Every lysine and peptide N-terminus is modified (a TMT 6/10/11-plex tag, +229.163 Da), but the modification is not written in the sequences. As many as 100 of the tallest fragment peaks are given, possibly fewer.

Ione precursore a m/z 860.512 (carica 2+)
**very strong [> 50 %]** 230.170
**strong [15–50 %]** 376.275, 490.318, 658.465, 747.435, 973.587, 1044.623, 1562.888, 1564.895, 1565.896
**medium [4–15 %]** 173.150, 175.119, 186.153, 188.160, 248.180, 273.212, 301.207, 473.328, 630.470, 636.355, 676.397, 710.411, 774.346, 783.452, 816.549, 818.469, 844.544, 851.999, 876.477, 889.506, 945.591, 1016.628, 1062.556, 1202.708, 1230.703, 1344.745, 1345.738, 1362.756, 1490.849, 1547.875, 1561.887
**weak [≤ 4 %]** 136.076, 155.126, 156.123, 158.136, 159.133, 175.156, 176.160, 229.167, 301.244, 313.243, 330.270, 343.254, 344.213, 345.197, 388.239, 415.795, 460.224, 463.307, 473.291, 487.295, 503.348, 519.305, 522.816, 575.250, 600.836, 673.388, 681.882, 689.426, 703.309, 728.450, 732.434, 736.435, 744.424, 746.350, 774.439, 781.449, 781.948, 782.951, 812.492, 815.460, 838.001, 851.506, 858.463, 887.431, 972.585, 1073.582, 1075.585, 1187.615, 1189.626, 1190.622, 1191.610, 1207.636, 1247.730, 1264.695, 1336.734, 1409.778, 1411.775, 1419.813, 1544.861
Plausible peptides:
  AKWEAWNK (confidence 99%)
Mods: only the fixed ones | Bond coverage: 7 of 7 | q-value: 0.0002 | Protein match: Acyl-CoA-binding protein homolog (Acbp2, P42281) | Position in protein: 54-61 | Taxon: Drosophila melanogaster | Order not shown by the fragments: none
Matched peaks: 230.170: intact tag | 973.587: b4 | 376.275: y1 | 658.465: b2 | 1044.623: b5 | 747.435: y4 | 490.318: y2 | 1062.556: y6 | 676.397: y3 | 844.544: b3 | 1345.738: b7 M+1 | 630.470: a2 | 876.477: y5 | 816.549: a3 | 1344.745: b7 | 301.207: b1 | 945.591: a4 | 1202.708: a6 | 273.212: a1 | 1230.703: b6 | 851.999: p-17^2 | 1016.628: a5 | 710.411: y7^2 | 473.291: y2-17 | 487.295: b4^2 | 1419.813: y7 | 851.506: p-18^2 | 744.424: internal KWEA | 522.816: b5^2 | 858.463: y5-18 | 673.388: internal KWE

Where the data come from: organism=Drosophila melanogaster. Experimental condition: run type: fraction series; strain: w1118; material: thorax (skeletal muscle), male; mixed conditions: age 1 week and 8 weeks; fraction: 11. The sample was digested using trypsin. Run on Orbitrap Fusion, fragmented with HCD.